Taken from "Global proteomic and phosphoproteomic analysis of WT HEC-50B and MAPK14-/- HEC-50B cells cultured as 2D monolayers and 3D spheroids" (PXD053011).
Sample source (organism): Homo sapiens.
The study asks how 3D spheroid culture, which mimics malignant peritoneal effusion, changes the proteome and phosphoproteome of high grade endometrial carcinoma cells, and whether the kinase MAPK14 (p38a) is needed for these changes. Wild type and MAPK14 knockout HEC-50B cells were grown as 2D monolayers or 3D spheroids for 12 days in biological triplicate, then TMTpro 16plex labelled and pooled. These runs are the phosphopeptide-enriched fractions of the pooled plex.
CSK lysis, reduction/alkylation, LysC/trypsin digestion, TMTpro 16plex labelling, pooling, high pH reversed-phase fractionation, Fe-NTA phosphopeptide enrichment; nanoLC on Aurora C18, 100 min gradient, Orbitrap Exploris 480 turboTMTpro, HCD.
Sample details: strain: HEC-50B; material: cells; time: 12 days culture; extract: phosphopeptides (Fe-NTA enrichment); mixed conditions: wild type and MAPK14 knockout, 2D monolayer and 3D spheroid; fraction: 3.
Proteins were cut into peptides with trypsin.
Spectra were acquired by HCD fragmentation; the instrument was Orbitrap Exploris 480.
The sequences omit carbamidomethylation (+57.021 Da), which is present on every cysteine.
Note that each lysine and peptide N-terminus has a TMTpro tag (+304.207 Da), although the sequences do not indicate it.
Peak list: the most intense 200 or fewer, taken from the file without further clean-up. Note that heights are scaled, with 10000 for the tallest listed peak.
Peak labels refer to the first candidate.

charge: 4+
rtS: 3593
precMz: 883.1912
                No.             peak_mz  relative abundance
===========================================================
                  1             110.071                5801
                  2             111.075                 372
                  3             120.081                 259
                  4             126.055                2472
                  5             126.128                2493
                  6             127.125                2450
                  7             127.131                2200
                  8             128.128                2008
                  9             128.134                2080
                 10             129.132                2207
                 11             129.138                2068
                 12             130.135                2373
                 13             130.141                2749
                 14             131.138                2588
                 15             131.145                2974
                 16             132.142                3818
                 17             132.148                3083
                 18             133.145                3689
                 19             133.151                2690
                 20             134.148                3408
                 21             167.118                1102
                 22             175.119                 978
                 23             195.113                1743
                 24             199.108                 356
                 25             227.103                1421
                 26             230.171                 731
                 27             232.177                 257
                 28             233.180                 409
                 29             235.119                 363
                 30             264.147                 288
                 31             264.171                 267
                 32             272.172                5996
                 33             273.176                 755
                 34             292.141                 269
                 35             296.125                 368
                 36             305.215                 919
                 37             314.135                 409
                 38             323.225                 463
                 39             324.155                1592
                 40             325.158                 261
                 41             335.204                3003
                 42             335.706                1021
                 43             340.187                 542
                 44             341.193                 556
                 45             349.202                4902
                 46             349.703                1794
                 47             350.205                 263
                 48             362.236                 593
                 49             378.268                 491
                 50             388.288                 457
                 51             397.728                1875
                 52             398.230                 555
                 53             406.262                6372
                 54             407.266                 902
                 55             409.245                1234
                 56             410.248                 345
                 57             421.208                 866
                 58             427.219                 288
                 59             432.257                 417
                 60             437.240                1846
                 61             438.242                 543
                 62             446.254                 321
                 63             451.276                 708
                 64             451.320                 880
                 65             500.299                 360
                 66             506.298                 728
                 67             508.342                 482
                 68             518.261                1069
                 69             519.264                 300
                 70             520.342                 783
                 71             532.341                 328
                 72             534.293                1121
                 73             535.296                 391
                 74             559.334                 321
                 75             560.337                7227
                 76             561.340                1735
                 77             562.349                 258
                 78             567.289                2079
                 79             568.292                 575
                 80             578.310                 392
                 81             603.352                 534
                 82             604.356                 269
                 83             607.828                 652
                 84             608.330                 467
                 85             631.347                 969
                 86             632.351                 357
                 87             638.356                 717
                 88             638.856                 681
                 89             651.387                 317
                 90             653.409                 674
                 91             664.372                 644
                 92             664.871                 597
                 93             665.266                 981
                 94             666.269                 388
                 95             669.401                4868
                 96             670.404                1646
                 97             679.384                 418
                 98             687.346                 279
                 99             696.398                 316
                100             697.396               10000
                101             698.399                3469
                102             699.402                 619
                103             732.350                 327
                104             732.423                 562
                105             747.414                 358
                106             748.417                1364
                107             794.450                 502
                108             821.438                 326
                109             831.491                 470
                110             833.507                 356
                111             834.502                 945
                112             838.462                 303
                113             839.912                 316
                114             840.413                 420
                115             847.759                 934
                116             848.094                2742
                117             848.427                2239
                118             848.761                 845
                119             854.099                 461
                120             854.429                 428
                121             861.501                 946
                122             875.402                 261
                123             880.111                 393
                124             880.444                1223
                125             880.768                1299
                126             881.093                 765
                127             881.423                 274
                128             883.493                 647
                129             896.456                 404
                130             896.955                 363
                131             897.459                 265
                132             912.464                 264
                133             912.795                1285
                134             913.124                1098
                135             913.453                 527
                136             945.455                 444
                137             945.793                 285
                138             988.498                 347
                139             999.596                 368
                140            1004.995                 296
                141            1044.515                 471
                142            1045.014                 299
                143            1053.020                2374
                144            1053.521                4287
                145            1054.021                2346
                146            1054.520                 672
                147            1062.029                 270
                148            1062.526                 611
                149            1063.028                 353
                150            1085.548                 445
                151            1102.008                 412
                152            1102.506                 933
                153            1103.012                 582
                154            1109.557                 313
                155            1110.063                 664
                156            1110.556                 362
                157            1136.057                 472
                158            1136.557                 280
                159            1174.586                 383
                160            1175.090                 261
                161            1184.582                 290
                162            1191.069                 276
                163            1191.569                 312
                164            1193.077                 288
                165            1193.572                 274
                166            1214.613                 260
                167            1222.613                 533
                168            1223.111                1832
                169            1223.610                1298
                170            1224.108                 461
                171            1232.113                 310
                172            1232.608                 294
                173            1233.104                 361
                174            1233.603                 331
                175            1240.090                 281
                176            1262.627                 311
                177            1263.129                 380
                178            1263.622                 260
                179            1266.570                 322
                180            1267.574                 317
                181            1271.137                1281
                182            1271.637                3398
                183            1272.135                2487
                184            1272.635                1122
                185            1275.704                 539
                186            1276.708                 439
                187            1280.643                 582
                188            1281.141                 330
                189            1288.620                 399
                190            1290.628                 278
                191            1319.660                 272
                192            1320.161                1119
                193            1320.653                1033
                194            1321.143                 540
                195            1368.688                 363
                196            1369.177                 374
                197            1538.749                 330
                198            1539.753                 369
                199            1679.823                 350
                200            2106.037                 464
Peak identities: y1+ +R = 175.119, y2+ +P = 272.172, y5+ +PES[Phospho] = 665.266, y8++ +FEK = 687.346, y16++ = 1102.008, b1+ +T = 406.262, b3+ +PG = 560.337, b4+ +H = 697.396, b4++ = 349.202, b5+ +P = 794.450, b5++ = 397.728, b6++ +P = 446.254, b9++ +PPE = 607.828, b10++ +I = 664.372, y3-H3PO4+ = 341.193, y5-H3PO4+ = 567.289, y6-H3PO4+ = 999.596, y6-H3PO4++ = 500.299, y8-H3PO4+ = 1275.704, y8-H3PO4++ = 638.356, y12-H3PO4++ = 839.912, y13-H3PO4++ = 896.456, y16-H3PO4++ = 1053.020, y17-H3PO4++ = 1109.557, y19-H3PO4++ = 1222.613, y20-H3PO4++ = 1271.137, y21-H3PO4++ = 1319.660, b4-H2O+ = 679.384, b12-H2O++ = 747.414, a1+ = 378.268, a3+ = 532.341, a4+ = 669.401, int. PP-CO = 167.118, int. PP = 195.113, int. PE-CO = 199.108, int. PE = 227.103, int. HP = 235.119, int. PGH = 292.141, int. PSE-H2O = 296.125, int. PSE = 314.135, int. PPE = 324.155, int. PEI = 340.187, int. PPPE = 421.208, int. EIPS = 427.219, int. PPEI = 437.240, int. PPPPE = 518.261, int. PPPEI = 534.293, int. EK = 562.349, int. PPPPEI = 631.347, imm(H) = 110.071, imm(F) = 120.081, whole tag = 305.215, reporter = 126.128, reporter = 127.125, reporter = 127.131, reporter = 128.128, reporter = 128.134, reporter = 129.132, reporter = 129.138, reporter = 130.135, reporter = 130.141, reporter = 131.138, reporter = 131.145, reporter = 132.142, reporter = 132.148, reporter = 133.145, reporter = 133.151, reporter = 134.148, imm(H) iso1 = 111.075, y2+ iso1 = 273.176, int. PPE iso1 = 325.158, b4++ iso1 = 349.703, b4++ iso2 = 350.205, b5++ iso1 = 398.230, b1+ iso1 = 407.266, int. PPEI iso1 = 438.242, int. PPPPE iso1 = 519.264, int. PPPEI iso1 = 535.296, b3+ iso1 = 561.340, y5-H3PO4+ iso1 = 568.292, b9++ iso1 = 608.330, int. PPPPEI iso1 = 632.351, y8-H3PO4++ iso1 = 638.856, b10++ iso1 = 664.871, y5+ iso1 = 666.269, a4+ iso1 = 670.404, b4+ iso1 = 698.399, b4+ iso2 = 699.402, y12-H3PO4++ iso1 = 840.413, y13-H3PO4++ iso1 = 896.955, y13-H3PO4++ iso2 = 897.459, y16-H3PO4++ iso1 = 1053.521, y16-H3PO4++ iso2 = 1054.021, y16-H3PO4++ iso3 = 1054.520, y16++ iso1 = 1102.506, y16++ iso2 = 1103.012, y17-H3PO4++ iso1 = 1110.063, y17-H3PO4++ iso2 = 1110.556, y20-H3PO4++ iso1 = 1271.637, y20-H3PO4++ iso2 = 1272.135, y20-H3PO4++ iso3 = 1272.635, y8-H3PO4+ iso1 = 1276.708
Best match: TPGHPPPPEIPSELGACDFEKPES[Phospho]PR (prob. 99%)
Calculated mass: 3528.7246 Da; Bonds covered: 11 of 25; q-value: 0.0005; From protein: Golgi-specific brefeldin A-resistance guanine nucleotide exchange factor 1 (GBF1, Q92538); Location: 1751-1776; Precursor neutral mass: 3528.736 Da; Residues whose order the peaks leave open: P2-G3, P7-E9, P11-D18, F19-K21, P22-S24